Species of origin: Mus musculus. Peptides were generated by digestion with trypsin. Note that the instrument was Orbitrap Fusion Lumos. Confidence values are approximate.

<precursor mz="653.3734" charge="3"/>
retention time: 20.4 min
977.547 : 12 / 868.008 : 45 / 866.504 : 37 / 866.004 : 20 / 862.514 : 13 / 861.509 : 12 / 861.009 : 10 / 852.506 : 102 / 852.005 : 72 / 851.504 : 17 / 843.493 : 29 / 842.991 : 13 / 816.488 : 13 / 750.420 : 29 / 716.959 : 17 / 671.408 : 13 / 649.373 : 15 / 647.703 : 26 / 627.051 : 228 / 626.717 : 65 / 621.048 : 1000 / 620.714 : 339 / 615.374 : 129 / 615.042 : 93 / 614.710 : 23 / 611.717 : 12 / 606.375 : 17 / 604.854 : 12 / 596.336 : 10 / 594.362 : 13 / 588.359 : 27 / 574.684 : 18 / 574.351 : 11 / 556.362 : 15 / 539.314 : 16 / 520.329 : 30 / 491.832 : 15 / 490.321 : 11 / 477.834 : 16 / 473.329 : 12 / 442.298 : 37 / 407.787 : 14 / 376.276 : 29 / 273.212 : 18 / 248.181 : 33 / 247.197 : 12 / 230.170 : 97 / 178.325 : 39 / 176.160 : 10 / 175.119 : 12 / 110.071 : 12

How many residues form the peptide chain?
11 residues in total.

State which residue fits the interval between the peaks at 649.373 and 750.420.
Observed 101.047, residue mass 101.048, matched to threonine (T).

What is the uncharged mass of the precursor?
1957.098 Da, calculated as (m/z − 1.00728) × 3.

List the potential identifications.
[TMT6plex]-RK[TMT6plex]AS[Phospho]VQTEGSK[TMT6plex]
Posterior probability: 99%
Other contenders: none found

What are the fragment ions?
230.17 -> intact tag, 376.28 -> y1, 407.79 -> b3++, 442.30 -> b4-H3PO4++, 491.83 -> b5-H3PO4++, 520.33 -> y3, 596.34 -> b6-NH3++, 604.85 -> b6++, 620.71 -> precursor-H3PO4+++, 647.70 -> precursor-NH3+++, 649.37 -> y4, 750.42 -> y5, 977.55 -> y7

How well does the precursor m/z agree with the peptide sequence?
m/z (calc) = 653.3728; error = +0.9 ppm.

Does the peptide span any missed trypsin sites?
Uncut after R1 and K2; total 2.

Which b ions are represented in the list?
b3 and b6.

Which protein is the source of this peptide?
Protein mono-ADP-ribosyltransferase PARP3 (Parp3, Q3ULW8), residues 5 to 15.